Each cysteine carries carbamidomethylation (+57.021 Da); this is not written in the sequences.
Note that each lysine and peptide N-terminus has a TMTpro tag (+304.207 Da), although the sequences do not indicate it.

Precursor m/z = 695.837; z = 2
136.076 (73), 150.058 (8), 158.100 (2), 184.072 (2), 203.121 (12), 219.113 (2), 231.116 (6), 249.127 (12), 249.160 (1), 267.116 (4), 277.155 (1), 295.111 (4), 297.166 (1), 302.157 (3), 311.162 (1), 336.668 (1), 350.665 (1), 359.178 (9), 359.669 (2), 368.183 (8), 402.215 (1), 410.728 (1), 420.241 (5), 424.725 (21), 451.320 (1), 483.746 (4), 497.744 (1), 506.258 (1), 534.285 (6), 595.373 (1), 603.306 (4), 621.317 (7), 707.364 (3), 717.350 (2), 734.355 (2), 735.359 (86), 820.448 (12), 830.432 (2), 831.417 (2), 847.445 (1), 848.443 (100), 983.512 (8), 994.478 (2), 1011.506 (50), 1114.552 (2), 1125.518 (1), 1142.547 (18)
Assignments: 848.44 [b5], 735.36 [b4], 136.08 [immonium Y], 1011.51 [b6], 1142.55 [b7], 249.13 [y2], 820.45 [a5], 150.06 [y1], 983.51 [a6], 621.32 [b3], 534.29 [b2], 231.12 [y2-18], 420.24 [b1], 267.12 [int YM-28], 603.31 [b3-18], 295.11 [int YM], 707.36 [a4], 994.48 [b6-17], 717.35 [b4-18], 1114.55 [a7], 830.43 [b5-18], 831.42 [b5-17], 249.16 [int LY-28], 1125.52 [b7-17], 277.16 [int LY]
Peptide candidates:
* DNSNLYMVM, probability 0.99
Mods: only the fixed ones
Explained intensity: 84%
Bonds covered: 8 of 8
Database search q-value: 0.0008
Precursor neutral mass: 1389.659 Da

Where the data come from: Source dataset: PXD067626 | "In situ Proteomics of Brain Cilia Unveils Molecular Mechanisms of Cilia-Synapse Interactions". The sample originates from Mus musculus. Sample conditions: extract: streptavidin-enriched biotinylated proteins; fraction: fraction 4. The proteins were cleaved with trypsin. Tandem mass spectra were obtained by HCD.